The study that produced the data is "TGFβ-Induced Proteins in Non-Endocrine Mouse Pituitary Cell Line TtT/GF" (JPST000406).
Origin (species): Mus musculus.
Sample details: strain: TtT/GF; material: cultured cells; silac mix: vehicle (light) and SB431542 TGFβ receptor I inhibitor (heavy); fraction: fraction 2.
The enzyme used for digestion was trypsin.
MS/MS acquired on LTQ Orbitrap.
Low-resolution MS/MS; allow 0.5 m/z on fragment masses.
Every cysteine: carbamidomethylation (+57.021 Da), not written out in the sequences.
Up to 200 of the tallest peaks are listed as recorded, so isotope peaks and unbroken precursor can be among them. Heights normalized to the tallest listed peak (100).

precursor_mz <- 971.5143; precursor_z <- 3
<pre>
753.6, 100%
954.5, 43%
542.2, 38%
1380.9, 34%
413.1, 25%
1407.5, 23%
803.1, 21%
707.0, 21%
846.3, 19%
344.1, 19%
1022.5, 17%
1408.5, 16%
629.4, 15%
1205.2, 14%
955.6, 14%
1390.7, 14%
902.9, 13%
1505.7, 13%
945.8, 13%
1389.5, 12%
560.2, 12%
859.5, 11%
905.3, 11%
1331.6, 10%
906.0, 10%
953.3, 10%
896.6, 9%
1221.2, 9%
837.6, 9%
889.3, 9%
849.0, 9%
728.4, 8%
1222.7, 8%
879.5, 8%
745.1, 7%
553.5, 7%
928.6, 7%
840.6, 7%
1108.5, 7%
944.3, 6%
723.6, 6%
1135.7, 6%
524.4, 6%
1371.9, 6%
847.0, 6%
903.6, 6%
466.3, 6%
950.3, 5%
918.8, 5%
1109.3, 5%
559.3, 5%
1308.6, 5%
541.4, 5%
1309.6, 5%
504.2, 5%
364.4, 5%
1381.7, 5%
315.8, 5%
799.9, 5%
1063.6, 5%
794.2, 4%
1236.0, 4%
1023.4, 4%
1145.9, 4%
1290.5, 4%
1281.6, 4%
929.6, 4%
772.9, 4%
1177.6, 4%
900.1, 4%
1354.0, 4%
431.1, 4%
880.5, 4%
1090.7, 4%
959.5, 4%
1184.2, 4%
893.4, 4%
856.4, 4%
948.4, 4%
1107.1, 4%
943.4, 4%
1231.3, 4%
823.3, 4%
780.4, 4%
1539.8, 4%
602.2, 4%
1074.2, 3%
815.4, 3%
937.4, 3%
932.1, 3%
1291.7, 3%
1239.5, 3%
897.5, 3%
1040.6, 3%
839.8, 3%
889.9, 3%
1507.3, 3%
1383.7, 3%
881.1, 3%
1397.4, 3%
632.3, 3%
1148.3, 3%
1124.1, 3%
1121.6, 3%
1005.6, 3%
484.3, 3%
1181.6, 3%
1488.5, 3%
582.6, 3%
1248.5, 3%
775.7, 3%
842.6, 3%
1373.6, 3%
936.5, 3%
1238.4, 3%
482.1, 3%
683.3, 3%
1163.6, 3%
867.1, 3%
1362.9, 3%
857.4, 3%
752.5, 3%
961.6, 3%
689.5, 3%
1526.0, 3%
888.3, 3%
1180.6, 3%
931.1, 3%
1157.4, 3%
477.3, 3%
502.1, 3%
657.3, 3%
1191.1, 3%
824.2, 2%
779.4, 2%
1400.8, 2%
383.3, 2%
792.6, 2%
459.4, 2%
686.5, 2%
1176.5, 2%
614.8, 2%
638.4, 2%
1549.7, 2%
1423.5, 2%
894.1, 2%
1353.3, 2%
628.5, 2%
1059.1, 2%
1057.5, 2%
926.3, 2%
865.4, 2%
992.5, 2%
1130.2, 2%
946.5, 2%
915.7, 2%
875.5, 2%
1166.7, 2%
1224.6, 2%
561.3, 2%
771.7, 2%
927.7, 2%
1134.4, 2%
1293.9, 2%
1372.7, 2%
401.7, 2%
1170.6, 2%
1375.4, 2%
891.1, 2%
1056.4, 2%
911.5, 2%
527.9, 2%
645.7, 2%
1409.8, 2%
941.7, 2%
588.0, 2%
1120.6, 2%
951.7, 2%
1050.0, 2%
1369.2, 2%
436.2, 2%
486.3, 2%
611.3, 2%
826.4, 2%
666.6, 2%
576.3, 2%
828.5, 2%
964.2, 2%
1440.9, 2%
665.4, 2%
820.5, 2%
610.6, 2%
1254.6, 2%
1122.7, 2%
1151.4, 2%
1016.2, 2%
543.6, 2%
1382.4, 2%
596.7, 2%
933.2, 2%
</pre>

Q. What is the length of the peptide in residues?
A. 27 residues long.

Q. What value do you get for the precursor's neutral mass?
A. M = (m/z − 1.00728) × 3 = 2911.521 Da.

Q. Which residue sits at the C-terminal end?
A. Lysine [K].

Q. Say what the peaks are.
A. y4 = 466.3, y10 = 1022.5, y12 = 1248.5, y14 = 1505.7, y14 2+ = 753.6, y15 2+ = 803.1, y16 2+ = 846.3, y17 2+ = 902.9, y22 2+ = 1205.2, b5 = 504.2, b10 = 1108.5, b12 = 1308.6, b13 = 1407.5, b16 2+ = 889.3, b17 2+ = 945.8, b25 2+ = 1331.6, b26 2+ = 1380.9, y8 or y16-H2O 2+ = 837.6, y13-H2O or b13-NH3 = 1390.7, y10 isotope = 1023.4, b12 isotope = 1309.6

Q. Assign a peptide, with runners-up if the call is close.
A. GLYGINEDVFLSVPCILGQNGISDVVK(+6)
Est. probability: 0.99

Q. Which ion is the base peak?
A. m/z 753.6 is identified as y14 2+, representing the last 14 residues (PCILGQNGISDVVK), charge 2+.

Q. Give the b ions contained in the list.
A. b5, b10, b12, b13, b16, b17, b25 and b26.

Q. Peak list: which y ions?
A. y4, y10, y12, y14, y15, y16, y17 and y22.